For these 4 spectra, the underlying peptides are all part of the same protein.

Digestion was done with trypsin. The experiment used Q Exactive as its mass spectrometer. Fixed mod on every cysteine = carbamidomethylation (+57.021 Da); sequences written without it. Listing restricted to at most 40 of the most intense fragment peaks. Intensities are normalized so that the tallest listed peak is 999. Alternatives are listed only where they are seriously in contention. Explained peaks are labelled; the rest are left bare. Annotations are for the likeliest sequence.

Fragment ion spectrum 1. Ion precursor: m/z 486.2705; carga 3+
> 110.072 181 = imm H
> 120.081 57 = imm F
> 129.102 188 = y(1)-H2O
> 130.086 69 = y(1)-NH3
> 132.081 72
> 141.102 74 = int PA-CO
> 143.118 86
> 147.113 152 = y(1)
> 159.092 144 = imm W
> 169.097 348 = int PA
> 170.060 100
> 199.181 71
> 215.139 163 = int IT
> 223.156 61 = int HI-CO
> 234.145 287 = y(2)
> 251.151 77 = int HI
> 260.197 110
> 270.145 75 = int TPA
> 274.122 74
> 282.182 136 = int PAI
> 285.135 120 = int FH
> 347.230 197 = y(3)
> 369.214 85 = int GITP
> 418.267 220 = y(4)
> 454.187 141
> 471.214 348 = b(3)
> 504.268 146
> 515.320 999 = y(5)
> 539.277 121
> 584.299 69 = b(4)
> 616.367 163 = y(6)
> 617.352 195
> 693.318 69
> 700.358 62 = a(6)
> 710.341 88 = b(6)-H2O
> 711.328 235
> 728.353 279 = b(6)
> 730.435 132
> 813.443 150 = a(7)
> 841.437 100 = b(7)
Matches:
#1 WFHISGITPAISK	confident

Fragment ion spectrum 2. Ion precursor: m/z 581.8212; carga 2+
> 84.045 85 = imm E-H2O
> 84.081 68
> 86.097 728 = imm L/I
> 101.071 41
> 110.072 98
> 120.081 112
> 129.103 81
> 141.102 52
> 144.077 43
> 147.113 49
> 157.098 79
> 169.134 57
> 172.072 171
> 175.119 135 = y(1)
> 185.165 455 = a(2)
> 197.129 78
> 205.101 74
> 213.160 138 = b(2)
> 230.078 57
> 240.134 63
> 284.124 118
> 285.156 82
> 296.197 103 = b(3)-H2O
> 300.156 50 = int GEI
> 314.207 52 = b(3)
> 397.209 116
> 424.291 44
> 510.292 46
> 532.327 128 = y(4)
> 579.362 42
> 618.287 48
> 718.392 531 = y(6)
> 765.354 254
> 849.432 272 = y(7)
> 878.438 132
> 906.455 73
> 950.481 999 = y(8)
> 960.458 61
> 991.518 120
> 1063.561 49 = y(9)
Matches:
#1 VITMGEIMLR	confident

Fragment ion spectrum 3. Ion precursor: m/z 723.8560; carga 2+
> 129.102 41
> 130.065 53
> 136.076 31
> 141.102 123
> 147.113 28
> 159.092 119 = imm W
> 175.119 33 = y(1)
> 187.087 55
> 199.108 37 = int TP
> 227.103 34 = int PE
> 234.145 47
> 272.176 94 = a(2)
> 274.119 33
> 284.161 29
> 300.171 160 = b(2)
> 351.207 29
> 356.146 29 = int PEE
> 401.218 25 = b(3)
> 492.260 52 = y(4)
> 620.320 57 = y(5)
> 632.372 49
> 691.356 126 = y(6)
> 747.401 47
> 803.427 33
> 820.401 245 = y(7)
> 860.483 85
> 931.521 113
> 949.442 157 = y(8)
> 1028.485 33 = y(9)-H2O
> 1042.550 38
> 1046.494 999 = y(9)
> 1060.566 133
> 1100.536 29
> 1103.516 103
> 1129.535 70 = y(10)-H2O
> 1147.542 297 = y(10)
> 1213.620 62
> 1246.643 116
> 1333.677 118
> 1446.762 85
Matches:
#1 LWTPEEAQSVMR	confident

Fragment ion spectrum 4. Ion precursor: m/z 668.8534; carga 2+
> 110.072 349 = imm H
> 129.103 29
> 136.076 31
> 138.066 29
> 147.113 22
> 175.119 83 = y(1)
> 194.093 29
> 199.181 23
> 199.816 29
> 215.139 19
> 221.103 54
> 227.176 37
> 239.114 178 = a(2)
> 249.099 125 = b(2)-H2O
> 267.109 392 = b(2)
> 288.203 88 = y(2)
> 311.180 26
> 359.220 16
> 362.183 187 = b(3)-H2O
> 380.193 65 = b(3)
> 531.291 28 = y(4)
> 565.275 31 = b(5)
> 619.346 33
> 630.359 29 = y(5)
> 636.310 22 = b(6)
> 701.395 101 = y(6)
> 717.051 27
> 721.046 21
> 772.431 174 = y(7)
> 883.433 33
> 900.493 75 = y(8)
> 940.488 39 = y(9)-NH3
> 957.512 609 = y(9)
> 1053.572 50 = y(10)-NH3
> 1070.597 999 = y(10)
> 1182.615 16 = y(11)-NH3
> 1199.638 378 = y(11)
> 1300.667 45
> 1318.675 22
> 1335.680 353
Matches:
#1 HEIGQAAVNELR	confident

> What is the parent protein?
Kinase, PfkB family (FUT82_03075, A0A0B7GU92, Treponema phagedenis).

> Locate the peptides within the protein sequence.
VITMGEIMLR (5-14), HEIGQAAVNELR (60-71), WFHISGITPAISK (131-143), LWTPEEAQSVMR (173-184).

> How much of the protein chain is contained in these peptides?
The covered part amounts to 47 of 341 residues (14%).